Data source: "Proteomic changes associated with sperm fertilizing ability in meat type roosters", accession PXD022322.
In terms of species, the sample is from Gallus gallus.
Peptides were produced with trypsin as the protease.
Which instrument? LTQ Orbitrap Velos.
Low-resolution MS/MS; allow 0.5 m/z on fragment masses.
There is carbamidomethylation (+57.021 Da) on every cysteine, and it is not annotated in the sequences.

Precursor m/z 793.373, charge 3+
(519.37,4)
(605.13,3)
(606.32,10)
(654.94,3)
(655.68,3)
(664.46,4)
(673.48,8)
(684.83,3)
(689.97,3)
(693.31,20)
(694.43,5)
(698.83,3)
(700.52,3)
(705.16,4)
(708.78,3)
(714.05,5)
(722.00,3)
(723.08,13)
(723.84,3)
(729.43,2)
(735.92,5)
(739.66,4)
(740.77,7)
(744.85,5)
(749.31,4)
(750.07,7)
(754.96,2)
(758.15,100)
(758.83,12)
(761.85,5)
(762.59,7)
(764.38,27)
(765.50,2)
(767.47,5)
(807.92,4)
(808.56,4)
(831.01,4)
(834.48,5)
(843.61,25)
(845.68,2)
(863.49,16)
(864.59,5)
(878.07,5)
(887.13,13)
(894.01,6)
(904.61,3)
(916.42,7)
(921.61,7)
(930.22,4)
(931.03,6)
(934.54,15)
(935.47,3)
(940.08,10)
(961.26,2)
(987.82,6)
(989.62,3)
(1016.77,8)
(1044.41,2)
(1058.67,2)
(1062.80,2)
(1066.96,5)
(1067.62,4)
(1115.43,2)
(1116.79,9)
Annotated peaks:
519.37	y(5)
606.32	y(6)
693.31	y(7)
764.38	y(8)
863.49	y(9)
934.54	y(10)
940.08	y(19)++
723.08	b(14)++
758.15	b(15)++
807.92	b(16)++
843.61	b(17)++
887.13	b(18)++
1116.79	b(23)++
694.43	y(7) 13C
765.50	y(8) 13C
864.59	y(9) 13C
935.47	y(10) 13C
Peptide candidates: {"SANQVAFDHSGCAVAVASSDGTVK": 0.99}
Modifications: only the fixed ones
Formula: C98H156N30O37S
Calculated monoisotopic mass: 2377.0968 Da
Matched intensity: 58%
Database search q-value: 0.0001
Organism: Gallus gallus
Neutral mass: 2377.097 Da